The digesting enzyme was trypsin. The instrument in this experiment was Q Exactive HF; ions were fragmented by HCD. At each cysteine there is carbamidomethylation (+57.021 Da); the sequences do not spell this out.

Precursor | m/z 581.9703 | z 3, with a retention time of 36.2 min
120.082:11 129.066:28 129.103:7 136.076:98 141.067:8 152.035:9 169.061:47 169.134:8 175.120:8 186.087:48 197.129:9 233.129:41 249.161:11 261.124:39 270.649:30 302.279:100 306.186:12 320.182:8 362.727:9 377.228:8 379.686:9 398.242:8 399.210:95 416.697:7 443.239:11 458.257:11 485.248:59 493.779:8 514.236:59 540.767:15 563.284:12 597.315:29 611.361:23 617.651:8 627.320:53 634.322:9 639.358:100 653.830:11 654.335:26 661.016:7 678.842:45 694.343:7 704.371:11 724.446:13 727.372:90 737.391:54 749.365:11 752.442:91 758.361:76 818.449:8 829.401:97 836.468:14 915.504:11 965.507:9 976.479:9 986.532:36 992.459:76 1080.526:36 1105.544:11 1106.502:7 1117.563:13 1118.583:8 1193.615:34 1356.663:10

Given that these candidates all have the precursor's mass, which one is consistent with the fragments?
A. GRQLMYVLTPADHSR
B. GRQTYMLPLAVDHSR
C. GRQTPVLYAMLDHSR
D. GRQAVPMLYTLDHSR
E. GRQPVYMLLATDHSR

Answer: C (GRQTPVLYAMLDHSR). Looking at matched b and y ions, we get 4 for A, 4 for B, 18 for C, 5 for D and 3 for E.

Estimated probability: 98%
Matched peaks: [(136.076, "imm Y"), (169.134, "internal PV-CO"), (175.120, "y1"), (197.129, "internal PV"), (270.649, "b5(2+)"), (320.182, "b6(2+)"), (379.686, "y6(2+)"), (399.210, "y3"), (443.239, "b4"), (458.257, "b8(2+)"), (493.779, "b9(2+)"), (514.236, "y4"), (611.361, "a6"), (627.320, "y5"), (639.358, "b6"), (724.446, "a7"), (752.442, "b7"), (758.361, "y6"), (829.401, "y7"), (915.504, "b8"), (986.532, "b9"), (992.459, "y8"), (1105.544, "y9")]